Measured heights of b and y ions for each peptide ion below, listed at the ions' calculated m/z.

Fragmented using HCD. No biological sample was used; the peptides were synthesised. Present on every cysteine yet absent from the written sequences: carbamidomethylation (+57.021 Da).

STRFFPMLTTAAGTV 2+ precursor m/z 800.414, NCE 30
219.13 60 y2
490.75 93 b8²⁺
541.28 44 b9²⁺
627.32 18 b11²⁺
639.32 81 b5
867.42 48 b7
980.50 100 b8
1081.55 64 b9
1182.60 31 b10
1253.63 63 b11
1324.67 79 b12
1381.69 33 b13

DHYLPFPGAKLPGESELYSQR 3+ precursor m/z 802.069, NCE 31
175.12 6 y1
253.09 82 b2
390.21 6 y3
416.16 99 b3
464.22 2 b8²⁺
529.24 38 b4
553.27 7 y4
563.79 1 b10²⁺
583.28 24 y10²⁺
620.33 8 b11²⁺
626.29 3 b5
639.82 5 y11²⁺
666.36 8 y5
703.87 3 y12²⁺
773.36 14 b6
795.40 3 y6
816.42 39 y15²⁺
882.43 10 y7
889.96 5 y16²⁺
927.44 4 b8
938.48 36 y17²⁺
995.03 14 y18²⁺
998.47 12 b9
1011.47 3 y8
1068.50 10 y9
1076.56 9 y19²⁺
1126.57 4 b10
1165.55 100 y10
1278.63 14 y11
1406.73 4 y12
1534.79 2 y14
1631.84 2 y15

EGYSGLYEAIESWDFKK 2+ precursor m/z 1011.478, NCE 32
147.11 17 y1
187.07 21 b2
275.21 26 y2
350.13 27 b3
422.28 51 y3
437.17 9 b4
494.19 18 b5
537.30 41 y4
607.27 31 b6
708.35 11 y11²⁺
723.38 31 y5
764.89 6 y12²⁺
770.34 15 b7
793.40 21 y13²⁺
810.41 70 y6
836.91 26 y14²⁺
899.38 14 b8
918.45 7 y15²⁺
939.46 94 y7
946.96 3 y16²⁺
970.42 18 b9
1052.54 66 y8
1083.50 7 b10
1123.58 95 y9
1252.62 85 y10
1415.68 100 y11
1528.77 12 y12
1585.79 18 y13
1672.82 3 y14

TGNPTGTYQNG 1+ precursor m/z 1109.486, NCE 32
273.12 35 b3
318.14 23 y3
528.24 16 b6
629.29 26 b7
792.35 22 b8
837.37 100 y8

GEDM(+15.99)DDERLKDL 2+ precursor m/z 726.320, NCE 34
132.10 13 y1
187.07 100 b2
247.13 35 y2
302.10 95 b3
375.22 37 y3
387.23 3 y6²⁺
444.74 6 y7²⁺
449.13 11 b4
482.67 3 b8²⁺
488.31 9 y4
502.26 6 y8²⁺
564.16 4 b5
575.77 22 y9²⁺
603.26 5 b10²⁺
633.29 30 y10²⁺
644.41 31 y5
660.77 32 b11²⁺
679.19 3 b6
697.81 3 y11²⁺
773.45 61 y6
888.48 40 y7
964.33 15 b8
1003.51 59 y8
1077.42 12 b9
1150.54 9 y9
1205.51 4 b10
1265.57 12 y10

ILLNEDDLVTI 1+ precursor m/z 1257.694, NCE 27
227.18 22 b2
340.26 17 b3
583.34 19 b5
813.40 100 b7
926.48 53 b8
1025.55 36 b9

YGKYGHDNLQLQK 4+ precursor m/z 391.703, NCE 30
147.11 25 y1
194.63 1 y3²⁺
221.09 8 b2
275.17 12 y2
315.20 1 y5²⁺
349.19 3 b3
353.67 5 b6²⁺
388.26 39 y3
411.18 34 b7²⁺
468.20 100 b8²⁺
512.25 4 b4
516.31 7 y4
524.75 29 b9²⁺
569.27 3 b5
588.78 3 b10²⁺
706.33 5 b6
821.36 5 b7
935.40 5 b8
1048.48 1 b9

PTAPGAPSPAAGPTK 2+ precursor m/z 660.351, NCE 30
147.11 4 y1
199.11 18 b2
270.14 33 b3
345.21 3 y3
367.20 3 b4
402.23 9 y4
413.23 7 y9²⁺
424.22 5 b5
448.75 2 y10²⁺
473.27 6 y5
495.26 17 b6
525.78 77 y12²⁺
561.30 28 y13²⁺
641.36 15 y7
679.34 2 b8
728.39 4 y8
825.45 83 y9
896.48 8 y10
953.51 17 y11
975.49 2 b12
1050.56 100 y12
1121.59 13 y13
1222.64 5 y14

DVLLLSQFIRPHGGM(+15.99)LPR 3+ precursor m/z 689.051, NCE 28
175.12 15 y1
215.10 48 b2
328.19 88 b3
441.27 30 b4
518.78 24 y9²⁺
575.32 20 y10²⁺
648.85 16 y11²⁺
712.88 15 y12²⁺
756.40 100 y13²⁺
812.94 75 y14²⁺
869.48 43 y15²⁺

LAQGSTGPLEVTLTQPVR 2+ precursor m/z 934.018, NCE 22
175.12 15 y1
185.13 5 b2
274.19 2 y2
313.19 18 b3
370.21 13 b4
371.24 100 y3
457.24 14 b5
499.30 35 y4
558.29 16 b6
600.35 50 y5
615.31 23 b7
626.87 2 y11²⁺
705.90 2 y13²⁺
713.43 23 y6
749.42 4 y14²⁺
777.93 9 y15²⁺
814.48 50 y7
825.45 10 b9
841.96 64 y16²⁺
877.48 9 y17²⁺
913.55 40 y8
954.49 18 b10
1042.59 18 y9
1053.56 20 b11
1154.61 8 b12
1252.73 48 y11
1267.69 12 b13
1309.75 52 y12
1368.74 11 b14
1410.80 25 y13
1496.80 21 b15
1497.83 26 y14
1554.85 17 y15
1692.92 4 b17